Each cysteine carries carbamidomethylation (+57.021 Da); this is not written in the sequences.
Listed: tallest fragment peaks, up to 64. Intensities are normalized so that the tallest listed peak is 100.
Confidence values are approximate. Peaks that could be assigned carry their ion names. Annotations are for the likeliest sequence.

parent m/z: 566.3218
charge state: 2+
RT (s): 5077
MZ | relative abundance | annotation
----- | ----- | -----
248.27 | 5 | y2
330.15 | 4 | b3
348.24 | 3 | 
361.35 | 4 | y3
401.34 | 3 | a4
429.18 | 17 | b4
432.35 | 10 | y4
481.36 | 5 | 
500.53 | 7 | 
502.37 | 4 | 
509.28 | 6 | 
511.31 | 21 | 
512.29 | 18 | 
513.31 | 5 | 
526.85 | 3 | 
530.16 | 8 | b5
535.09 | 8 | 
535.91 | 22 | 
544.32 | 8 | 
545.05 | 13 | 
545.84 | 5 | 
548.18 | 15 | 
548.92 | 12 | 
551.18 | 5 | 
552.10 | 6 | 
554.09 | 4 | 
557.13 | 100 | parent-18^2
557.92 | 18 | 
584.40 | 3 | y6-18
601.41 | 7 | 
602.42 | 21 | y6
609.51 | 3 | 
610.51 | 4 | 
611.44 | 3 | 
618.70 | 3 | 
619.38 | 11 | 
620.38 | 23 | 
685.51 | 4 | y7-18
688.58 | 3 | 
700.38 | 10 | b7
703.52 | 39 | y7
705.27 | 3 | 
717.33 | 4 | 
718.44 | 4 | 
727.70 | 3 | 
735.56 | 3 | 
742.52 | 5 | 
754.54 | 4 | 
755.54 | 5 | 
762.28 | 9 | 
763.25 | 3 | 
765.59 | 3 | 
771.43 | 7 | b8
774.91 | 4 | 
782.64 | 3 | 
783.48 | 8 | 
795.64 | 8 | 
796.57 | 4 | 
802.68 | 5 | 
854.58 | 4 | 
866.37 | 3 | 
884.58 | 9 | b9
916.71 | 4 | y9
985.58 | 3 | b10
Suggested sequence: (+43.01)-ATNVTGIALTK
Chance of being right: 90%
Modified residues: carbamylation on the N-terminus; Elemental formula: C48H86N14O17; Calculated monoisotopic mass: 1130.6295 Da; Precursor mass error: -0.4 ppm; Intensity explained: 43%; From protein: Signal recognition particle receptor FtsY (ftsY, P51835); Residues the ladder does not order: A1-T2, G6-I7

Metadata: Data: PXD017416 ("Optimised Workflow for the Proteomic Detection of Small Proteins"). In terms of species, the sample is from Bacillus subtilis subsp. subtilis str. 168. Conditions of this sample: strain: 168 trp+; material: cells; extract: Lys-C digest; method: LTQ Orbitrap Elite, CID. The spectra were recorded with CID fragmentation. Fragment masses are of low resolution, good to about 0.5 m/z.